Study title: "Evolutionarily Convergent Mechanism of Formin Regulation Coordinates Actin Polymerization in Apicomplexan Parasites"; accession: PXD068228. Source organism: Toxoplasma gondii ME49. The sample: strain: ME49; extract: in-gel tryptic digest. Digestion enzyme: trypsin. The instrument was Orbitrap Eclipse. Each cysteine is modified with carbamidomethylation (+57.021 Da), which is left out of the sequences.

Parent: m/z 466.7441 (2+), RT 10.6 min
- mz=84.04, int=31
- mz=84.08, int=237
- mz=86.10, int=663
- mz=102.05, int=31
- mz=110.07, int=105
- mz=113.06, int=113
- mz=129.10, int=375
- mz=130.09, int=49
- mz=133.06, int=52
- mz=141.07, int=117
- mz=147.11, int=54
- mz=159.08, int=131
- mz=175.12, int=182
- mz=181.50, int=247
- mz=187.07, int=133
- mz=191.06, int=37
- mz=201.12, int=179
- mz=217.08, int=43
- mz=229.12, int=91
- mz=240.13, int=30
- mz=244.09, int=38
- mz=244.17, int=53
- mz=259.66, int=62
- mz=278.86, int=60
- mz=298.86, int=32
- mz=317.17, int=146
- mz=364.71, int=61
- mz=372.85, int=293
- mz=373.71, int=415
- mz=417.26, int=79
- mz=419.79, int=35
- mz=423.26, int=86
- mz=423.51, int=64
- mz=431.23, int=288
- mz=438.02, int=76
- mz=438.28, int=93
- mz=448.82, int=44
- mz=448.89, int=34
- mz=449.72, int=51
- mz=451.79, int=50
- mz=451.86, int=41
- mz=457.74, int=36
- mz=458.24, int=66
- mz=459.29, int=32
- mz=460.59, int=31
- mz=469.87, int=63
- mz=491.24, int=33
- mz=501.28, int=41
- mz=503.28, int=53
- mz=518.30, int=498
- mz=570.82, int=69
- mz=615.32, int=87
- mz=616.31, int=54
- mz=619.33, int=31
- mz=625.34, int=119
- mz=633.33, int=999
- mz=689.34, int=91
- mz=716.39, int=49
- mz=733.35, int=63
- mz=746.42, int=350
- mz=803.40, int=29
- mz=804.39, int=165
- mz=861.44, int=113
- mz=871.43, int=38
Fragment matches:
ion	m/z
y1	175.12
y3	417.26
y4	518.30
y4^2+	259.66
y5	633.33
y5^2+	317.17
y6	746.42
y6^2+	373.71
y7	861.44
y7^2+	431.23
b2	187.07
y4-NH3	501.28
y5-H2O	615.32
y5-NH3	616.31
y6-H2O^2+	364.71
a2	159.08
p-H2O^2+	457.74
int DI-CO	201.12
int DT	217.08
int DI	229.12
imm(K-NH3)	84.08
imm(L/I)	86.10
Call: ADIDTNKR [0.99]
Calculated monoisotopic mass: 931.4723 Da; Precursor mass error: +1.4 ppm; Matched intensity: 60%; Bonds covered: 6 of 7; From protein: Ribosomal protein RPS18 (RPS18, A0A125YQU0); Protein positions: 50-57; Protein's organism: Toxoplasma gondii; Measured neutral mass: 931.474 Da